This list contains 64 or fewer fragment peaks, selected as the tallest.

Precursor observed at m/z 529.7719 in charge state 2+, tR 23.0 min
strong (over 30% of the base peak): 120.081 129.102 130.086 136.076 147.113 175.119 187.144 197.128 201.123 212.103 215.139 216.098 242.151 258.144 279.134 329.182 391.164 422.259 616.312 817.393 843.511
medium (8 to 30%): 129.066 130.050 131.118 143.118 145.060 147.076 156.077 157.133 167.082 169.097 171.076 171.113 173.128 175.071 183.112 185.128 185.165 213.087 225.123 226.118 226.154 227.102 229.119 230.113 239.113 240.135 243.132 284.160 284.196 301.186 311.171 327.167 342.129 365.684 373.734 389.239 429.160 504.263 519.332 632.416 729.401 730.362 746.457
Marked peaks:
129.102 y1-18
147.113 y1
817.393 y7
130.086 y1-17
242.151 b2
329.182 b3
258.144 y2-18
730.362 y6
225.123 b2-17
301.186 a3
389.239 y3
504.263 y4
311.171 b3-18
365.684 y6^2
Ranked matches:
* IQSPEDLEK - confident
Modified residues: none
Intensity explained: 25%
Bond coverage: 5 of 8
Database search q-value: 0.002
Precursor neutral mass: 1057.529 Da
Specificity: one end was not made by the enzyme

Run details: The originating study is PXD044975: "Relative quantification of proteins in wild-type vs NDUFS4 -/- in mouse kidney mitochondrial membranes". The sample derives from Mus musculus. The study examines how loss of complex I subunit NDUFS4, in a mouse model of Leigh syndrome, affects complex I structure, assembly and function. This dataset gives label-free relative quantification of proteins in kidney mitochondrial membranes from wild-type and ndufs4 knockout littermates, with repeated injections of one sample per genotype. The sample: material: kidney mitochondrial membranes; genotype: Ndufs4 knockout (-/-); health: Leigh syndrome model; time: age 4-5 weeks. Protein cleavage by trypsin. Tandem mass spectra were obtained on Q Exactive HF by means of HCD fragmentation.